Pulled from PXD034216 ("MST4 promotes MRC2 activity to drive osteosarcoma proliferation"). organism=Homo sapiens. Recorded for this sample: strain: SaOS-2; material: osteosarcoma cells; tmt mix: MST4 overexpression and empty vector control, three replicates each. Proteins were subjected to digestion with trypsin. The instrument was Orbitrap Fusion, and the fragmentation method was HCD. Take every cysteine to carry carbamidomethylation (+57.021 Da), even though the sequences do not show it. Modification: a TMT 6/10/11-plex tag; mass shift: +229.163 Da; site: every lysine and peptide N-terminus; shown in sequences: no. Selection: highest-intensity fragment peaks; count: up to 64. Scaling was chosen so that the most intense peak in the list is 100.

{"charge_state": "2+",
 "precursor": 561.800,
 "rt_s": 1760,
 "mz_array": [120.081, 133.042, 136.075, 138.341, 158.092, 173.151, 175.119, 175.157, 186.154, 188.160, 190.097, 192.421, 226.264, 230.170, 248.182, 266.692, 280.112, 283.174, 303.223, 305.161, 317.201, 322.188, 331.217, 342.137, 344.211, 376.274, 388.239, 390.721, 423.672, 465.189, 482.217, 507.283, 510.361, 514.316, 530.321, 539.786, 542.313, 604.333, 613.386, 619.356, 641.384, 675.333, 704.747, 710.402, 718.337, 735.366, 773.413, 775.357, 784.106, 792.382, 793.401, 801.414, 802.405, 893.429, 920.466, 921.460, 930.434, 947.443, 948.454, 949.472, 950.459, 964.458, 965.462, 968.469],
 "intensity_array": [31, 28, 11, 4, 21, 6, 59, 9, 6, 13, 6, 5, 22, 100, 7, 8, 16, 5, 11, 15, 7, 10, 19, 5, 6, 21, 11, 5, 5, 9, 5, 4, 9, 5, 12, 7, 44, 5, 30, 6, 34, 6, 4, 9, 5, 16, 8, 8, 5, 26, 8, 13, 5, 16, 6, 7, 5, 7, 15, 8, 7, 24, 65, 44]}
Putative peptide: TGPGVCFR
Est. probability: 99%
Cleavages seen: 6 of 7
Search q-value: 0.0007
Protein: Probable ATP-dependent RNA helicase DHX34 (DHX34, Q14147)
Location: 495-502
Species: Homo sapiens
Identified fragments: F immonium (120.081); C(cam) immonium (133.042); y1-NH3 (158.092); y1 (175.119); tag ion (230.170); a1 (303.223); y2-NH3 (305.161); y2 (322.188); b1 (331.217); b2 (388.239); y3-NH3 (465.189); y3 (482.217); a4 (514.316); b4 (542.313); a5 (613.386); b5 (641.384); y6-NH3 (718.337); y6 (735.366); a6 (773.413); y7-NH3 (775.357); y7 (792.382); b6 (801.414)